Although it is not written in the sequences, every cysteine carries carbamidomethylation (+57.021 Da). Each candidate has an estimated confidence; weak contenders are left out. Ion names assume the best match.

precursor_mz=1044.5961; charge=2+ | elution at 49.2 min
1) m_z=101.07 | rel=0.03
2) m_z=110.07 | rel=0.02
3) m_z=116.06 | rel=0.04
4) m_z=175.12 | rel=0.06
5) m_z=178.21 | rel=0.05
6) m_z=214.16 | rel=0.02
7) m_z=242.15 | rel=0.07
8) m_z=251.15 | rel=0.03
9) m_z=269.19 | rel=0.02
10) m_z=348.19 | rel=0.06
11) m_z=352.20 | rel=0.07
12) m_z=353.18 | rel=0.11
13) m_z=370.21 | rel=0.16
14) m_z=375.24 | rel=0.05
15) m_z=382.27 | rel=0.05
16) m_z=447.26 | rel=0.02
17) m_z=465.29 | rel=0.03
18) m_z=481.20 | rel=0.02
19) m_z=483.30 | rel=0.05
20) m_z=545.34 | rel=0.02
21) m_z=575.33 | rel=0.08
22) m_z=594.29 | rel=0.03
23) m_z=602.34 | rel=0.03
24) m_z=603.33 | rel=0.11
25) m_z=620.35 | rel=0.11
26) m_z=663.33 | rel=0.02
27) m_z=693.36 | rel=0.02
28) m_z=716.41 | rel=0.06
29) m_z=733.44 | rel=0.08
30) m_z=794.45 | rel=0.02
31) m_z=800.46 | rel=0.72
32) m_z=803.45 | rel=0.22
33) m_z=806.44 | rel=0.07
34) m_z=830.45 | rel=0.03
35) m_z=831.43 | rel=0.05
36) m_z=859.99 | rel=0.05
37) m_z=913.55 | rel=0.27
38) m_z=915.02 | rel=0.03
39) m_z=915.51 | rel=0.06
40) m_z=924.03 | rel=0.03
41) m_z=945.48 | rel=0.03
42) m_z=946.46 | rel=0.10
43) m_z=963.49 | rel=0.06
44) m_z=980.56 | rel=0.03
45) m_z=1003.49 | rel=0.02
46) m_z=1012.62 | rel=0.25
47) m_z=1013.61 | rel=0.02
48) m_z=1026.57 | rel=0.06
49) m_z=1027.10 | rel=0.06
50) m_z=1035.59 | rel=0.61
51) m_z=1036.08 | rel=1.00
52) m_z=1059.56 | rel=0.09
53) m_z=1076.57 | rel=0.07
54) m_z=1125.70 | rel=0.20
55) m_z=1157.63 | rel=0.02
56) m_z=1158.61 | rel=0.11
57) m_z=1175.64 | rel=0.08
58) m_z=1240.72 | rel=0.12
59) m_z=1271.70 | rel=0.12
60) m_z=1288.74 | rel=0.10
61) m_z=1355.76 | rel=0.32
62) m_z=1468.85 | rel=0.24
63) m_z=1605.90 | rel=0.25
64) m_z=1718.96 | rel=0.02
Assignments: y1 +R at 175.12 | y3 +IS at 375.24 | y5 +AV at 545.34 | y8 +PSA at 800.46 | y9 +I at 913.55 | y10 +V at 1012.62 | y11 +I at 1125.70 | y12 +D at 1240.72 | y13 +D at 1355.76 | y14 +L at 1468.85 | y15 +H at 1605.90 | y15++ at 803.45 | y16 +I at 1718.96 | y16++ at 859.99 | y17++ +Q at 924.03 | y18++ +L at 980.56 | b2 +QL at 242.15 | b3 +Q at 370.21 | b4 +I at 483.30 | b5 +H at 620.35 | b6 +L at 733.44 | b8 +DD at 963.49 | b9 +I at 1076.57 | b10 +V at 1175.64 | b11 +I at 1288.74 | y15-H2O++ at 794.45 | y17-H2O++ at 915.02 | y17-NH3++ at 915.51 | b3-H2O at 352.20 | b3-NH3 at 353.18 | b5-H2O at 602.34 | b5-NH3 at 603.33 | b6-NH3 at 716.41 | b7-H2O at 830.45 | b7-NH3 at 831.43 | b8-H2O at 945.48 | b8-NH3 at 946.46 | b9-NH3 at 1059.56 | b10-H2O at 1157.63 | b10-NH3 at 1158.61 | b11-NH3 at 1271.70 | a1 at 101.07 | a2 at 214.16 | parent-H2O++ at 1035.59 | parent-NH3++ at 1036.08 | int(IH) at 251.15 | int(HLDD) at 481.20 | Imm-H at 110.07
Candidates:
1) QLQIHLDDIVIPSAAVISR | 0.99
PTMs: none | Monoisotopic mass: 2087.1739 Da | Intensity explained: 91% | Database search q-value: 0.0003 | Order taken from the database: P12-A14, A15-V16, I17-S18

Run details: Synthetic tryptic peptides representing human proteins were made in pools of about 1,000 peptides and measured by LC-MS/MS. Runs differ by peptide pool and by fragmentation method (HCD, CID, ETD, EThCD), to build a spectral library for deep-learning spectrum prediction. Spectra were acquired by HCD fragmentation; the instrument was Orbitrap Fusion ETD. No biological sample was used; the peptides were synthesised.